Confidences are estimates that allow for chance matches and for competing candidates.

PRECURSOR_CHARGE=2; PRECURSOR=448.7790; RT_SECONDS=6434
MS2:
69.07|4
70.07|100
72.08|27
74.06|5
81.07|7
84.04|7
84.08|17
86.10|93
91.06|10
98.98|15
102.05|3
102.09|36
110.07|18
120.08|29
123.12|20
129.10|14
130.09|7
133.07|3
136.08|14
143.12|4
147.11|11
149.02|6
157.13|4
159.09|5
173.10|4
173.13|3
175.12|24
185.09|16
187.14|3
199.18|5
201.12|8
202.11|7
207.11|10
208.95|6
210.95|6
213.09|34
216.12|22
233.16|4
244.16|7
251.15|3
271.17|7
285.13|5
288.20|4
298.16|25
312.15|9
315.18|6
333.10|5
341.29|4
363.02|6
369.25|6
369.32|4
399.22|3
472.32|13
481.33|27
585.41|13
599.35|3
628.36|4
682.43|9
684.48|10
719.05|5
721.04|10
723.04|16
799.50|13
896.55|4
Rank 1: PDVIALLR
Certainty: near certain
Other contenders: -
Share of listed intensity explained: 44%
Backbone bonds with an ion: 6 of 7
Precursor neutral mass: 895.543 Da
Annotated peaks:
70.07,imm. P
72.08,imm. V
86.10,imm. L/I
175.12,y1
185.09,a2
213.09,b2
271.17,y2-17
288.20,y2
312.15,b3
399.22,DVIA internal
472.32,y4
585.41,y5
684.48,y6
799.50,y7

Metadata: The sample was taken from Schistosoma mansoni. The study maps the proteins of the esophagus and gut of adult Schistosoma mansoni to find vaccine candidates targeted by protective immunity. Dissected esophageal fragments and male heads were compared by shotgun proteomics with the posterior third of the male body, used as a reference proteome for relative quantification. The sample: material: male head; time: adult, 45 days after mouse infection; sex: male. The proteins were cleaved with trypsin.